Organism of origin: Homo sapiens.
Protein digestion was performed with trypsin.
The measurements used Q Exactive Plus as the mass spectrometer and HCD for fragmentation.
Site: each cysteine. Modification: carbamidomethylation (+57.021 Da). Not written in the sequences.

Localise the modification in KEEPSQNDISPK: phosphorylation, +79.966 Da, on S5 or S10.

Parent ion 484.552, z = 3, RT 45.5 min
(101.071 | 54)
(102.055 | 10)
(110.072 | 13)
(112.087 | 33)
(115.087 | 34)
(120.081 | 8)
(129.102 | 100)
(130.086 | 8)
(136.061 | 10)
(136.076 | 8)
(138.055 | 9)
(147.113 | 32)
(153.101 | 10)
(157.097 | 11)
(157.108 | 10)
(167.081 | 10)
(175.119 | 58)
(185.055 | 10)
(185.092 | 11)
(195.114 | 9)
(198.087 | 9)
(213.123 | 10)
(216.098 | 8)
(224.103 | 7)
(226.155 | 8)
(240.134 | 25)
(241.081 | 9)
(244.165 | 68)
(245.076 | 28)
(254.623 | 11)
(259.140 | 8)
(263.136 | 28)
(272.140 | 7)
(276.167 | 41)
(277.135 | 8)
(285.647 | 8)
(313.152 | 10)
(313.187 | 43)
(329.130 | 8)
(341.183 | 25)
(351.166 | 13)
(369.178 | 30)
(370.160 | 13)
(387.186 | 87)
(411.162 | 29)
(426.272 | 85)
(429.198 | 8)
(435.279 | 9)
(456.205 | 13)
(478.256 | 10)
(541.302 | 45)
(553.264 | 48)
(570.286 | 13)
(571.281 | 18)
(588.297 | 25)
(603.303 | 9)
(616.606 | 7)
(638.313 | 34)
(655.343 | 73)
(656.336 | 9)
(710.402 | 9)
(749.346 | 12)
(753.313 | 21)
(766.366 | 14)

Position of the modification: S10. Written out: KEEPSQNDIS(+79.97)PK. Putting the modification on S10 matches y_3 at 411.162 and y_6 at 753.313; putting it on S5 does not.

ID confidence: secure
What each peak is: 101.071 imm. Q, 102.055 imm. E, 129.102 y_1-H2O, 130.086 y_1-NH3, 147.113 y_1, 157.097 y_3-H3PO4²⁺, 185.092 b_3-H2O²⁺, 198.087 internal-SQ-H2O, 216.098 internal-SQ, 226.155 y_2-H2O, 240.134 b_2-H2O, 244.165 y_2, 277.135 b_5-H2O²⁺, 313.152 internal-PSQ, 313.187 y_3-H3PO4, 369.178 b_3-H2O, 370.160 b_3-NH3, 387.186 b_3, 411.162 y_3, 426.272 y_4-H3PO4, 541.302 y_5-H3PO4, 553.264 b_5-H2O, 655.343 y_6-H3PO4, 753.313 y_6